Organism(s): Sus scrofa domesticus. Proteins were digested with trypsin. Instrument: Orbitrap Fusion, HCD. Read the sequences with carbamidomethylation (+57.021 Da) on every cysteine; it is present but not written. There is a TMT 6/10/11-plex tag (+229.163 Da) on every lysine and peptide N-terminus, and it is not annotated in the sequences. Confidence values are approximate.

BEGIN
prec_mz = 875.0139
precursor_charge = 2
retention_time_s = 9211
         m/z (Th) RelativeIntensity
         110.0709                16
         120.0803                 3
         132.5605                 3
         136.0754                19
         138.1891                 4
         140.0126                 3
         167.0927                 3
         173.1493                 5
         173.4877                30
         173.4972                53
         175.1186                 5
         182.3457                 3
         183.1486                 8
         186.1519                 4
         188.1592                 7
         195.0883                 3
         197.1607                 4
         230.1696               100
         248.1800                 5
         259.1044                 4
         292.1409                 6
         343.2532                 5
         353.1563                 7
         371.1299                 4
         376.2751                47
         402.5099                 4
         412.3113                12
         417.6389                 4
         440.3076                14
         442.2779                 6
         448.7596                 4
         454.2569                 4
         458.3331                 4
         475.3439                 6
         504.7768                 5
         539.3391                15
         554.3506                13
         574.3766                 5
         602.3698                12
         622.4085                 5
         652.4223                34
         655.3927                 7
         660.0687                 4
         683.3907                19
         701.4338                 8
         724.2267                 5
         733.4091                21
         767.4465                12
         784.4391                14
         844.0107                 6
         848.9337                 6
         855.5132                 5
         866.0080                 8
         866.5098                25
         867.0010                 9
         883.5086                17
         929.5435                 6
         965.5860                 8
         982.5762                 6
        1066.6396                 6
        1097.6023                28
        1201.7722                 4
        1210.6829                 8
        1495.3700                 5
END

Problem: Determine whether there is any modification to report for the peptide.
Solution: No, none to report.

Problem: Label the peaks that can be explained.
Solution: 136.0754: Imm-Y; 230.1696: tag ion; 376.2751: y1; 412.3113: a2; 440.3076: b2; 539.3391: y2; 554.3506: b3; 652.4223: y3; 655.3927: a4; 683.3907: b4; 767.4465: y4; 784.4391: b5; 855.5132: a6; 866.0080: parent-H2O++; 866.5098: y5; 883.5086: b6; 965.5860: y6; 982.5762: b7; 1066.6396: y7; 1097.6023: b8; 1210.6829: b9

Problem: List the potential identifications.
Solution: PLNETVVDLYK - 99%

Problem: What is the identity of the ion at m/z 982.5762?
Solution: The peak at m/z 982.5762 comes from b7, that is, the first 7 residues (PLNETVV), charge 1+.